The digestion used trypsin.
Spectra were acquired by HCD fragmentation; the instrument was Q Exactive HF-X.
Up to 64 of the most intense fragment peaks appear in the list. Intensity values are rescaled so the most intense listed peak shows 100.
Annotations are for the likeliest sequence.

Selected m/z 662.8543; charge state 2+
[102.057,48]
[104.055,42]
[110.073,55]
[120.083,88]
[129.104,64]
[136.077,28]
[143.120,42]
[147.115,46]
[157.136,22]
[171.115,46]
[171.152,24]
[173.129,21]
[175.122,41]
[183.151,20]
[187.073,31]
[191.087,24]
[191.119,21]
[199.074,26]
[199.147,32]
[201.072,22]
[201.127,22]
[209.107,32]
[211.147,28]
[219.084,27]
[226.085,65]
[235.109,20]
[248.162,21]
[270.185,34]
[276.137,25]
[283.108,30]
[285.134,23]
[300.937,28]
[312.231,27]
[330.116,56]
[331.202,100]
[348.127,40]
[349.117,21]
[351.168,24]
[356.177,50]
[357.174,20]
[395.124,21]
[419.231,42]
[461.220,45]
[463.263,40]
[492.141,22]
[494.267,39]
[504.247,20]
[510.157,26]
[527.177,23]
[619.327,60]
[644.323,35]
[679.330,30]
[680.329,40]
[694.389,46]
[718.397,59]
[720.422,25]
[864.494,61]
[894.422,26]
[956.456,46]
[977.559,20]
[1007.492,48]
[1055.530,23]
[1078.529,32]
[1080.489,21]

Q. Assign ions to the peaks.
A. E immonium (102.057), M immonium (104.055), y1-H2O (129.104), Y immonium (136.077), y1 (147.115), a2 (191.087), b2-H2O (201.072), b2 (219.084), b3-H2O (330.116), y3 (331.202), b3 (348.127), y4 (494.267), y6 (694.389), y8 (864.494)

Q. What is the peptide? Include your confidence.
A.
1. MSELGISIYPSK [99%]

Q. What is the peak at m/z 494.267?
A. m/z 494.267 represents y4, namely the last 4 residues (YPSK), charge 1+.

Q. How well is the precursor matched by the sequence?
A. m/z (calc) = 662.8445; error = +14.8 ppm.